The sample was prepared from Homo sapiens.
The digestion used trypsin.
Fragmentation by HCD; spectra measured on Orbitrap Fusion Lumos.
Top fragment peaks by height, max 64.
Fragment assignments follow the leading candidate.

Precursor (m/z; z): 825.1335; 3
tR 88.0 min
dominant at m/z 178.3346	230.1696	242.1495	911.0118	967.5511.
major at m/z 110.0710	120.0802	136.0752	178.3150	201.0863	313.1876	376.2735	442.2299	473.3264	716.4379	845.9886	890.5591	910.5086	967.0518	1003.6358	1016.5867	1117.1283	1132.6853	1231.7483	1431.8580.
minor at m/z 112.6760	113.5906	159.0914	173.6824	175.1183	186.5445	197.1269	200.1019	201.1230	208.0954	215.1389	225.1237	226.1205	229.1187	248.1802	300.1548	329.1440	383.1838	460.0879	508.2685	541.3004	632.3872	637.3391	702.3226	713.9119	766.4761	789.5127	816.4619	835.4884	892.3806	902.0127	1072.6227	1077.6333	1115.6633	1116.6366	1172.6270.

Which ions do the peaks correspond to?
y1 175.12
y5 789.51
y6 890.56
y7 1003.64
y8 1132.69
y9 1231.75
y11 1431.86
y11++ 716.44
y13++ 845.99
y14++ 910.51
y15++ 967.05
y16++ 1016.59
y18++ 1116.64
b2 242.15
b3 313.19
b4 442.23
b5 541.30
y8-NH3 1115.66
b2-NH3 225.12
int AEV 300.15
int QAE 329.14
tag ion 230.17
y14++ 13C 911.01
y15++ 13C 967.55

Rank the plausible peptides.
LQAEVLEC(cam)VSLVELTSLK(tmt)GR
Reliability: very strong

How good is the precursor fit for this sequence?
The theoretical m/z is 825.1348, which gives an error of -1.5 ppm.

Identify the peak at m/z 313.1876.
m/z 313.1876 represents b3, namely the first 3 residues (LQA), charge 1+.

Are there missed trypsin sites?
1, on the C-terminal side of K18.

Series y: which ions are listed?
y1, y5, y6, y7, y8, y9, y11, y13, y14, y15, y16 and y18.